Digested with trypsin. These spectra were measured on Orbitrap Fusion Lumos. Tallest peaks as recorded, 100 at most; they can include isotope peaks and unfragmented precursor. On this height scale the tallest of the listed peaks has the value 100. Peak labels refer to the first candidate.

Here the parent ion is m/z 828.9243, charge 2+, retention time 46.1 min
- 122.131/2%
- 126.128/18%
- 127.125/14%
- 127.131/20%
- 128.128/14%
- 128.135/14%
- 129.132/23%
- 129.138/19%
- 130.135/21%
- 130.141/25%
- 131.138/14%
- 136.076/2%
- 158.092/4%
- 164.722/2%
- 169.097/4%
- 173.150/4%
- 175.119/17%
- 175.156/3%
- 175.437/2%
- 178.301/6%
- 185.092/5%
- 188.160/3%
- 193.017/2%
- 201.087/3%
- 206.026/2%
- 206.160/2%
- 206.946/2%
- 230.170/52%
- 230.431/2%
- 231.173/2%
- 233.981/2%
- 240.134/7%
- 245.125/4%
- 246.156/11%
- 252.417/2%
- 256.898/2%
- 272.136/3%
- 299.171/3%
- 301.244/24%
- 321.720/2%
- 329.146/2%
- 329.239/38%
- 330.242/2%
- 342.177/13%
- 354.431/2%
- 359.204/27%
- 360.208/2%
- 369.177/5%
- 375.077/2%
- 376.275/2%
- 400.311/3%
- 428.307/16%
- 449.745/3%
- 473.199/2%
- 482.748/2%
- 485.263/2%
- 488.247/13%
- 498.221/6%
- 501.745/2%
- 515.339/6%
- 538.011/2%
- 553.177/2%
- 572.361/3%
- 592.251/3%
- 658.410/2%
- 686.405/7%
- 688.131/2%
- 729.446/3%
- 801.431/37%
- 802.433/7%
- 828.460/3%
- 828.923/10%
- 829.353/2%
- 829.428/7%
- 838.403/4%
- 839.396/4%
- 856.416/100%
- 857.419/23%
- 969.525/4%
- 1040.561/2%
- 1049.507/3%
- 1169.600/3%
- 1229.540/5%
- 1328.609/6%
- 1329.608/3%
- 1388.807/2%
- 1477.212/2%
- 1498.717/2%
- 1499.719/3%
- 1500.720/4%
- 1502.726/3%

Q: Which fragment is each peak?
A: 175.12 -> y1 +R; 359.20 -> y3 +PS; 488.25 -> y4 +E; 856.42 -> y8; 1229.54 -> y12; 1328.61 -> y13 +V; 329.24 -> b1 +[+229.1629]-V; 428.31 -> b2 +V; 515.34 -> b3 +S; 572.36 -> b4 +G; 686.41 -> b5 +N; 801.43 -> b6 +D; 969.53 -> b8 +PA; 1040.56 -> b9 +A; 1169.60 -> b10 +E; 158.09 -> y1-NH3; 245.13 -> y2-NH3; 342.18 -> y3-NH3; 838.40 -> y8-H2O; 301.24 -> a1; 400.31 -> a2; 658.41 -> a5; 828.92 -> precursor²⁺; 169.10 -> int(PA); 185.09 -> int(PS); 201.09 -> int(AE); 240.13 -> int(PAA); 369.18 -> int(PAAE); 498.22 -> int(PAAEE); 230.17 -> cleaved tag; 126.13 -> reporter ion; 127.13 -> reporter ion; 127.13 -> reporter ion; 128.13 -> reporter ion; 128.14 -> reporter ion; 129.13 -> reporter ion; 129.14 -> reporter ion; 130.14 -> reporter ion; 130.14 -> reporter ion; 131.14 -> reporter ion; 231.17 -> cleaved tag 13C; 330.24 -> b1 13C; 360.21 -> y3 13C; 802.43 -> b6 13C; 829.43 -> precursor²⁺ 13C; 857.42 -> y8 13C; 1329.61 -> y13 13C

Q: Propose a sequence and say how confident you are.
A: [+229.1629]-VVSGNDPAAEEPSR [99%]

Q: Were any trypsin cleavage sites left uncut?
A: The peptide contains none.

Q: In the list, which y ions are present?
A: y1, y3, y4, y8, y12 and y13.

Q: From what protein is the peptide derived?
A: Microtubule-associated protein 1B (Map1b, P14873), residues 2382 to 2395.

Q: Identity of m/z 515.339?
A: m/z 515.339 is assigned as b3, that is, the first 3 residues (VVS), charge 1+.